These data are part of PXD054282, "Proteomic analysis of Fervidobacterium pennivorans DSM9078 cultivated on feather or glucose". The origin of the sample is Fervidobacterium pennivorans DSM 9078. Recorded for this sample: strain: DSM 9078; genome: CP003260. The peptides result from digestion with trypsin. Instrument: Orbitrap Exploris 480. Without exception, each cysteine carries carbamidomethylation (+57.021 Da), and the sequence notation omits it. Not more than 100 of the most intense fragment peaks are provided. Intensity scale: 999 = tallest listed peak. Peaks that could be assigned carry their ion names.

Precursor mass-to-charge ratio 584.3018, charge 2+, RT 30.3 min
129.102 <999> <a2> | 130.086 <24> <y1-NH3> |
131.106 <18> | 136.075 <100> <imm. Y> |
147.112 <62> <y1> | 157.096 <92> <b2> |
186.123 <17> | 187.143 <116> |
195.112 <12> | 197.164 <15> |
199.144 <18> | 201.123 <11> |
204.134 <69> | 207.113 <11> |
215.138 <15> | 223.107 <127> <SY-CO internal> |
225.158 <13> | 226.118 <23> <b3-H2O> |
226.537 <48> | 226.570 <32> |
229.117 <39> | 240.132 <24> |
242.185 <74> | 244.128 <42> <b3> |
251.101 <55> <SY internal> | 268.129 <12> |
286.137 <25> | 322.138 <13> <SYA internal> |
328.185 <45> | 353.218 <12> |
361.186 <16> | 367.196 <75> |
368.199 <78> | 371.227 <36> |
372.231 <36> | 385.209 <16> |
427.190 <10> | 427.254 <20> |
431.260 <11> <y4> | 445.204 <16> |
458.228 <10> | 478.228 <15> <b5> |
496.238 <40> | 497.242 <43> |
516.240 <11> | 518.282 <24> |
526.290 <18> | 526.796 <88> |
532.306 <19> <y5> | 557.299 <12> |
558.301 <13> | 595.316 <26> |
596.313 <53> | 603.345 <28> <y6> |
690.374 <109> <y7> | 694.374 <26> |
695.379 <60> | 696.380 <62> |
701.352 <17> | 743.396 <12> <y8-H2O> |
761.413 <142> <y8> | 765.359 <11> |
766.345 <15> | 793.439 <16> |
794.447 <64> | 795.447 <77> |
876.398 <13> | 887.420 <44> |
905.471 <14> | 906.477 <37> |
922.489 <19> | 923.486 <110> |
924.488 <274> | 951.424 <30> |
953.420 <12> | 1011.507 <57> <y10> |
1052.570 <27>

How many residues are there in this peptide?
Residue count: 12.

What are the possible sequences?
GVSYASATNAVK (0.99)

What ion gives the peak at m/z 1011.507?
The peak at m/z 1011.507 is the ion y10, which here means the last 10 residues (SYASATNAVK), charge 1+.